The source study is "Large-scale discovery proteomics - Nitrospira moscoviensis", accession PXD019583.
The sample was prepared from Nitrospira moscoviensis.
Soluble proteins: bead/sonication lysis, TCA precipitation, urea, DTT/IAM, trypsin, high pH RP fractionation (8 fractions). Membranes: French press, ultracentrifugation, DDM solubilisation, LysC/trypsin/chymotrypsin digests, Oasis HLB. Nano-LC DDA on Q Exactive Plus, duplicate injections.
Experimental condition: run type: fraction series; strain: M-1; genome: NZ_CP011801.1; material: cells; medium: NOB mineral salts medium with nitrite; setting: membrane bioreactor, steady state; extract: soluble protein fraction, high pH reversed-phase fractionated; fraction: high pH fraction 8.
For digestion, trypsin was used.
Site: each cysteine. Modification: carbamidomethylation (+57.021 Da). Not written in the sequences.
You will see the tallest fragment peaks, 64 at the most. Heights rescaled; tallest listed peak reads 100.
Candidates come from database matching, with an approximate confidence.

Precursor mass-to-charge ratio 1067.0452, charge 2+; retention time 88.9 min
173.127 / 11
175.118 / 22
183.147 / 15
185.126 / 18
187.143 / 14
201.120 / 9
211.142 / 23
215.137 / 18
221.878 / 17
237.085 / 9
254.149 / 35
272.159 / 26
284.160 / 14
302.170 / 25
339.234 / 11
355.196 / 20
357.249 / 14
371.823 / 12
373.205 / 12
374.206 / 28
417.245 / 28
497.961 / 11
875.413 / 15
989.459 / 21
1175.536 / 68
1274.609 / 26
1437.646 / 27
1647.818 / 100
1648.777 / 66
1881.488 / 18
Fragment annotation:
y1 +R: 175.118
y3 +LE: 417.245
y8: 875.413
y9 +N: 989.459
y10 +W: 1175.536
y11 +V: 1274.609
y12 +Y: 1437.646
y14 +PI: 1647.818
b2 +LA: 185.126
b3 +S: 272.159
b3-H2O: 254.149
internal SL-CO: 173.127
internal PI-CO: 183.147
internal LT-CO: 187.143
internal SL: 201.120
internal PI: 211.142
internal LT: 215.137
internal SLT-H2O: 284.160
internal SLT: 302.170
internal ASLT: 373.205
internal PIY: 374.206
Proposed peptide: LASLTPIYVWNGANTDLER (98%)
Mods: none; Molecular formula: C96H149N25O30; Calculated monoisotopic mass: 2132.0902 Da; Matched intensity: 76%; Bonds covered: 10 of 18; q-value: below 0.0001; Protein match: Tll0287-like domain-containing protein (NITMOv2_1038, A0A0K2G9E0); Organism: Nitrospira moscoviensis; Order not shown by the fragments: L1-A2, L4-T5, P6-I7, G12-D16, L17-E18